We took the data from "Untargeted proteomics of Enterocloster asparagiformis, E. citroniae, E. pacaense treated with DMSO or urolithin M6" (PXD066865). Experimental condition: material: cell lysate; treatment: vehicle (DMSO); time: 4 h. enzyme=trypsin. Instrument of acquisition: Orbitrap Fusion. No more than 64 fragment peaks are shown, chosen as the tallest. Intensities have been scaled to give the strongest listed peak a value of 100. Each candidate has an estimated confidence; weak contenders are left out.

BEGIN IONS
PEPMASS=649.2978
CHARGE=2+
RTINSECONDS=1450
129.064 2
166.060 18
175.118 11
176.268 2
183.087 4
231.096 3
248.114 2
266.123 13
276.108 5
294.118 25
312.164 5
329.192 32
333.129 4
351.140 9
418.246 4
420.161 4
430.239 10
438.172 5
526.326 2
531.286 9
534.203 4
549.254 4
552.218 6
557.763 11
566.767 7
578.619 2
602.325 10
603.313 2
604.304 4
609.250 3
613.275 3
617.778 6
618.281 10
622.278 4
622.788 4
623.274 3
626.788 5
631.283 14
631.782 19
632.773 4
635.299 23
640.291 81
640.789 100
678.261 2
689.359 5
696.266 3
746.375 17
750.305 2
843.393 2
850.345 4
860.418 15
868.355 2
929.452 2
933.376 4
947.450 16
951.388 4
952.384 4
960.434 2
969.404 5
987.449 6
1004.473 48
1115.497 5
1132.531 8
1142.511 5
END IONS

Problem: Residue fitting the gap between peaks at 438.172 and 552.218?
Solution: The distance between the peaks is 114.046, which fits the residue mass of asparagine (N), 114.043.

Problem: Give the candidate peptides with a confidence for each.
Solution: [Formyl]-HQGSNGSATTPGR 90%

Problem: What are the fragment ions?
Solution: 166.060 (b1), 175.118 (y1), 266.123 (a2), 276.108 (b2-H2O), 294.118 (b2), 312.164 (y3-NH3), 329.192 (y3), 333.129 (b3-H2O), 351.140 (b3), 420.161 (b4-H2O), 430.239 (y4), 438.172 (b4), 531.286 (y5), 534.203 (b5-H2O), 552.218 (b5), 557.763 (y12-H2O++), 566.767 (y12++), 602.325 (y6), 640.291 (precursor-H2O++), 640.789 (precursor-NH3++), 678.261 (b7-H2O), 689.359 (y7), 696.266 (b7), 746.375 (y8), 843.393 (y9-NH3), 850.345 (b9-H2O), 860.418 (y9), 868.355 (b9), 947.450 (y10), 951.388 (b10-H2O), 952.384 (b10-H2O M+1), 969.404 (b10), 987.449 (y11-NH3), 1004.473 (y11), 1115.497 (y12-NH3), 1132.531 (y12)